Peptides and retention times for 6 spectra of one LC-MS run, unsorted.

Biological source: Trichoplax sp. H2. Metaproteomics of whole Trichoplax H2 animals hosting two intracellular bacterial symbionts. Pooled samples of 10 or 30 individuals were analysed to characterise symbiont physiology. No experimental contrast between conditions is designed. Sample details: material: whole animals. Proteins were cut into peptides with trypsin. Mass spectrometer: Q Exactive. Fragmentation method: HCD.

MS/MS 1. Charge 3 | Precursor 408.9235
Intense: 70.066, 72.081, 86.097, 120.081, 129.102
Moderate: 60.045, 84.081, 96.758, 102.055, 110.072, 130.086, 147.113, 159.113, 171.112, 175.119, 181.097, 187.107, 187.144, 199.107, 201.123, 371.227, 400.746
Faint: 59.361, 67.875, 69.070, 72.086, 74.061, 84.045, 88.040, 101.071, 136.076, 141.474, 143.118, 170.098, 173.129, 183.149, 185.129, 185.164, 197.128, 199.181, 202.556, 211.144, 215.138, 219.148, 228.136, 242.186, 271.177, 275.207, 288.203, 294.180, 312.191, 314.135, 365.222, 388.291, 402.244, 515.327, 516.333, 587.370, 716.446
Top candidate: LPTLPESVLKK
P(correct): 95%
Other contenders: none found
Assigned peaks: 60.045 imm(S), 70.066 imm(P), 72.081 imm(V), 74.061 y1^2, 84.045 imm(E-H2O), 84.081 imm(K-NH3), 86.097 imm(L/I), 102.055 imm(E), 129.102 y1-H2O, 130.086 y1-NH3, 147.113 y1, 159.113 int SV-CO, 171.112 int PT-CO, 181.097 int PT-H2O, 183.149 a2, 187.107 int SV, 187.144 int TL-CO, 197.128 int TL-H2O, 199.107 int PT, 211.144 b2, 215.138 int TL, 242.186 int LK, 275.207 y2, 294.180 b3-H2O, 312.191 b3, 314.135 int PES, 371.227 y10^3, 388.291 y3, 400.746 y7^2
Elution time: 156.4 minutes

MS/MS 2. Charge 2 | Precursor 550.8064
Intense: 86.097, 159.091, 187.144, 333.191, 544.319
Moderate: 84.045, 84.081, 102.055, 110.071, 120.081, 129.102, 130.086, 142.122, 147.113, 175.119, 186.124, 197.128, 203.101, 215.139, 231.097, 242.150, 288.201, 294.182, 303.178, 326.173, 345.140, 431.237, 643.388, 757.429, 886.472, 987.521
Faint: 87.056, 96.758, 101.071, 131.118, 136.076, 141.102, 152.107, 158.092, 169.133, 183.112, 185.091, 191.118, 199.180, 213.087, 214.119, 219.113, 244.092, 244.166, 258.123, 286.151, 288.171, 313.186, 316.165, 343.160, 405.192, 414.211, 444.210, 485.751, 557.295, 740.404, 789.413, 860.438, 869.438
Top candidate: ITENVIQQR
P(correct): 99%
Other contenders: none found
Assigned peaks: 84.045 imm(E-H2O), 86.097 imm(L/I), 87.056 imm(N), 101.071 imm(Q), 102.055 imm(E), 158.092 y1-NH3, 175.119 y1, 186.124 int NV-CO, 187.144 a2, 197.128 b2-H2O, 203.101 int TE-CO, 213.087 int TE-H2O, 214.119 int NV, 215.139 b2, 231.097 int TE, 242.150 int IQ, 244.092 int EN, 286.151 y2-NH3, 303.178 y2, 326.173 b3-H2O, 343.160 int ENV, 345.140 int TEN, 414.211 y3-NH3, 431.237 y3, 444.210 int TENV, 485.751 y8-NH3^2, 544.319 y4, 557.295 b5, 643.388 y5, 740.404 y6-NH3, 757.429 y6, 869.438 y7-NH3, 886.472 y7, 987.521 y8
Elution time: 77.0 minutes

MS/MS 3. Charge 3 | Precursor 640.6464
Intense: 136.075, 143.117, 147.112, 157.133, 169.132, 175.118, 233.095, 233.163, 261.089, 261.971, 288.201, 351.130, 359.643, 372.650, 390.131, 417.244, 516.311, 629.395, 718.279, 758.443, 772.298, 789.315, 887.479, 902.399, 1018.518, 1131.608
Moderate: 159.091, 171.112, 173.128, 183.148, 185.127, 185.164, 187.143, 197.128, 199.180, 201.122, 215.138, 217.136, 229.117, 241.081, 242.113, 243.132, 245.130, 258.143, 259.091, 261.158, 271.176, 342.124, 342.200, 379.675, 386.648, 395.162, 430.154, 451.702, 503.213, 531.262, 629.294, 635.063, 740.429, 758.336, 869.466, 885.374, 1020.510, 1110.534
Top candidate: C[+57.0215]KDENAAIMEELVELR
P(correct): 99%
Other contenders: none found
Assigned peaks: 157.133 int AI-CO, 175.118 y1, 185.127 int AI, 201.122 int VE-CO, 215.138 int EL-CO, 217.136 int IM-CO, 229.117 int VE, 233.095 int ME-CO, 241.081 int EE-H2O, 243.132 int EL, 245.130 int IM, 259.091 int EE, 261.089 int ME, 271.176 y2-NH3, 288.201 y2, 342.200 int ELV, 351.130 b6-NH3^2, 359.643 b6^2, 386.648 b7-NH3^2, 390.131 int MEE, 395.162 b7^2, 417.244 y3, 430.154 int DENA, 451.702 b8^2, 503.213 int IMEE, 516.311 y4, 629.395 y5, 718.279 b6, 740.429 y6-H2O, 758.443 y6, 789.315 b7, 869.466 y7-H2O, 885.374 b8-NH3, 887.479 y7, 902.399 b8, 1018.518 y8, 1131.608 y9
Elution time: 397.9 minutes

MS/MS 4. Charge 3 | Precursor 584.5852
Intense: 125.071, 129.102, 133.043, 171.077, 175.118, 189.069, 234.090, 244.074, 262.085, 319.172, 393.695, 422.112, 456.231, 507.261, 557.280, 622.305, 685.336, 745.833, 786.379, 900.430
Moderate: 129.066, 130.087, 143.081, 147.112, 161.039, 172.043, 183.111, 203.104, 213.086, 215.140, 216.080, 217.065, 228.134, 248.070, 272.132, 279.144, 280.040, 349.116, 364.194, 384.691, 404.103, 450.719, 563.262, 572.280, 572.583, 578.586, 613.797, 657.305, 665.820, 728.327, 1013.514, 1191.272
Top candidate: C[+57.0215]TC[+57.0215]STELNTQTHGSR
P(correct): 99%
Other contenders: none found
Assigned peaks: 133.043 a1, 175.118 y1, 228.134 int LN, 234.090 a2, 244.074 b2-H2O, 248.070 int C[+57.0215]S, 262.085 b2, 279.144 y5^2, 319.172 y3, 349.116 int TC[+57.0215]S, 384.691 y7-H2O^2, 393.695 y7^2, 404.103 b3-H2O, 422.112 b3, 450.719 y8^2, 456.231 y4, 507.261 y9^2, 557.280 y5, 563.262 y10-NH3^2, 578.586 prec-H2O^3, 613.797 y11-NH3^2, 622.305 y11^2, 657.305 y12-NH3^2, 665.820 y12^2, 685.336 y6, 745.833 y13^2, 786.379 y7, 900.430 y8, 1013.514 y9
Elution time: 41.8 minutes

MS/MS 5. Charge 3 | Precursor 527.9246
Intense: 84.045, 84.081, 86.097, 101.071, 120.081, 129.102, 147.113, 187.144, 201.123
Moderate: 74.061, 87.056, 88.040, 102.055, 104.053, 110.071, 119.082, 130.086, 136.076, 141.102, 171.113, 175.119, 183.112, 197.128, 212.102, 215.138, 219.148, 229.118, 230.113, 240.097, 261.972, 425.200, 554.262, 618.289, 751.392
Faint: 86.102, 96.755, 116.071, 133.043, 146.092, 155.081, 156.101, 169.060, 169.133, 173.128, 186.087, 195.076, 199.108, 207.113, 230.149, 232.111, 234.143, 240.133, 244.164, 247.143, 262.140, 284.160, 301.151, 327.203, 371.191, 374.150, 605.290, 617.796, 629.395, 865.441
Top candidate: DLTQQMNPTKYDK
P(correct): 95%
Other contenders: none found
Assigned peaks: 74.061 y1^2, 84.045 imm(Q-NH3), 84.081 imm(K-NH3), 86.097 imm(L/I), 87.056 imm(N), 88.040 a1, 101.071 imm(Q), 104.053 imm(M), 129.102 y1-H2O, 130.086 y1-NH3, 136.076 imm(Y), 147.113 y1, 171.113 int PT-CO, 187.144 int LT-CO, 197.128 int LT-H2O, 199.108 int PT, 201.123 a2, 212.102 int NP, 215.138 int LT, 229.118 b2, 230.113 int TQ, 230.149 int TK, 262.140 y2, 327.203 int PTK, 374.150 int QMN, 425.200 y3, 554.262 y9-NH3^2, 605.290 int PTKYD, 617.796 y10-H2O^2, 618.289 y10-NH3^2, 751.392 y6, 865.441 y7
Elution time: 116.9 minutes

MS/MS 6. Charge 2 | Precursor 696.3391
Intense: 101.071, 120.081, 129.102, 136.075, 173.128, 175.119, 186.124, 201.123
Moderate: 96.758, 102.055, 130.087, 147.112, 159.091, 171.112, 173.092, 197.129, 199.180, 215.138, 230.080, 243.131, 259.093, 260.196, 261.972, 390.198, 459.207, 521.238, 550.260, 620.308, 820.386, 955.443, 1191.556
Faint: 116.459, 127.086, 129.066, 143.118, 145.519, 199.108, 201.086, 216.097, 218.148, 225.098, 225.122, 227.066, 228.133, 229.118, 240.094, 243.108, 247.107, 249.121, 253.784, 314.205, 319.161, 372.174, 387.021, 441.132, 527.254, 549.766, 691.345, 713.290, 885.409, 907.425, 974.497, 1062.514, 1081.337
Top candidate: TVEEIEAVMAGKD
P(correct): 99%
Other contenders: none found
Assigned peaks: 102.055 imm(E), 173.128 a2, 201.123 b2, 319.161 y3, 372.174 int EEI, 390.198 y4, 459.207 b4, 521.238 y5, 620.308 y6, 691.345 y7, 820.386 y8, 1062.514 y10, 1191.556 y11
Elution time: 200.4 minutes